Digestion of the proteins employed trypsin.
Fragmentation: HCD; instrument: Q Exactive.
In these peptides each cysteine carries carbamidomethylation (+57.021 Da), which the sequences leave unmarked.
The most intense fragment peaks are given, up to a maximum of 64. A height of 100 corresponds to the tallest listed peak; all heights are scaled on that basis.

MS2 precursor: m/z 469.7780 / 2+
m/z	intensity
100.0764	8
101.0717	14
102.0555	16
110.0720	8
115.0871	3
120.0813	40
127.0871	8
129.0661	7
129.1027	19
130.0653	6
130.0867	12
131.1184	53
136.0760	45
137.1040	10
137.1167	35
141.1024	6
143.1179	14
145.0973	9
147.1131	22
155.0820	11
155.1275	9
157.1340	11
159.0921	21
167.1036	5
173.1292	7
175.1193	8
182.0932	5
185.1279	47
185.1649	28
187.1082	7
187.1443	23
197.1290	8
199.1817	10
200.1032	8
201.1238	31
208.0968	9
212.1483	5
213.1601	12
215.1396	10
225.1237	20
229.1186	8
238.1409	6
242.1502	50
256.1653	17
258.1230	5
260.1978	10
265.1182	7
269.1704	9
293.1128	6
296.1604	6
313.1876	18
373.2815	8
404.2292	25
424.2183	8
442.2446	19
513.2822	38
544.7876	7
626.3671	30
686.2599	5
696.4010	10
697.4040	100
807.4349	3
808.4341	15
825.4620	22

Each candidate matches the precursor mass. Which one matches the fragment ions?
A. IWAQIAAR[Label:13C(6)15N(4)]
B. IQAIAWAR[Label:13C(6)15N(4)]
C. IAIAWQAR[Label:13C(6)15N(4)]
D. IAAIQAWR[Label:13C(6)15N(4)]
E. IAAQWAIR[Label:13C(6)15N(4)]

B, peptide IQAIAWAR[Label:13C(6)15N(4)]. Per candidate, the matched b and y ions number 3 for A, 9 for B, 3 for C, 4 for D and 3 for E.

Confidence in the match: 0.99
Peaks accounted for: 185.1279 [y1], 256.1653 [y2], 442.2446 [y3], 513.2822 [y4], 626.3671 [y5], 697.4040 [y6], 825.4620 [y7], 242.1502 [b2], 313.1876 [b3], 808.4341 [y7-NH3], 225.1237 [b2-NH3], 296.1604 [b3-NH3], 101.0717 [Imm-Q], 159.0921 [Imm-W]